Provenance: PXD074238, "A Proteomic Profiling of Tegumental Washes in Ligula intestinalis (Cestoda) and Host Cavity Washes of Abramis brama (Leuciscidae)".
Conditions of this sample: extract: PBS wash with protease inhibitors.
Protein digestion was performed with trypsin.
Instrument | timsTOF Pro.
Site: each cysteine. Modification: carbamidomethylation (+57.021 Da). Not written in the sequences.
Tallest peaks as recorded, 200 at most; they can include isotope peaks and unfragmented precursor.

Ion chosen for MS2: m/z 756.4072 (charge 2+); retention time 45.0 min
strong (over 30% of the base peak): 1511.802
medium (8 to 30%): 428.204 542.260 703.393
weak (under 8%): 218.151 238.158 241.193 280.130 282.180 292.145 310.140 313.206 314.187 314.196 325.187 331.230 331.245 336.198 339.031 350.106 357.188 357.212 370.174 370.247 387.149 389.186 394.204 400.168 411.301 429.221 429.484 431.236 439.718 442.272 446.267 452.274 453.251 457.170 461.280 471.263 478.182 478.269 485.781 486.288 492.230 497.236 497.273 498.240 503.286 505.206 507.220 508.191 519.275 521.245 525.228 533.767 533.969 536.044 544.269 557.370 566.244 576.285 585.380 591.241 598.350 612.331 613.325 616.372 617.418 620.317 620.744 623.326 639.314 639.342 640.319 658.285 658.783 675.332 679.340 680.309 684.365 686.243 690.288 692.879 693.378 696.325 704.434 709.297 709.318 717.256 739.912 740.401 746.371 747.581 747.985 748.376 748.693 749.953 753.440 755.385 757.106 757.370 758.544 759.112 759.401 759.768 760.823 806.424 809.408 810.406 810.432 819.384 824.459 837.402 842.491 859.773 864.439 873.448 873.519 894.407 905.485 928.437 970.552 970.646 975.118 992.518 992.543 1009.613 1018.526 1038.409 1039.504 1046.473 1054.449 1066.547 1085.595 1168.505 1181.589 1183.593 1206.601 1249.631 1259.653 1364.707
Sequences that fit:
1) (+27.99)-VKGDNPGISIGDIAK: 0.85
2) anything else: 0.15
PTMs: formylation on the N-terminus
Molecular formula: C65H110N18O23
Precursor mass error: +0.5 ppm
Annotation: 218.151 (y2), 331.230 (y3), 446.267 (y4), 503.286 (y5), 616.372 (y6), 703.393 (y7), 873.519 (y9), 970.552 (y10), 485.781 (y10++), 692.879 (y14++), 542.260 (b5), 639.314 (b6), 696.325 (b7), 809.408 (b8), 1066.547 (b11), 1181.589 (b12), 598.350 (y6-H2O), 620.317 (y13-NH3++), 684.365 (y14-NH3++), 238.158 (b2-H2O), 525.228 (b5-NH3), 439.718 (b9-H2O++), 992.518 (b10-NH3), 1511.802 (prec), 693.378 (y14++ 13C), 810.406 (b8 13C)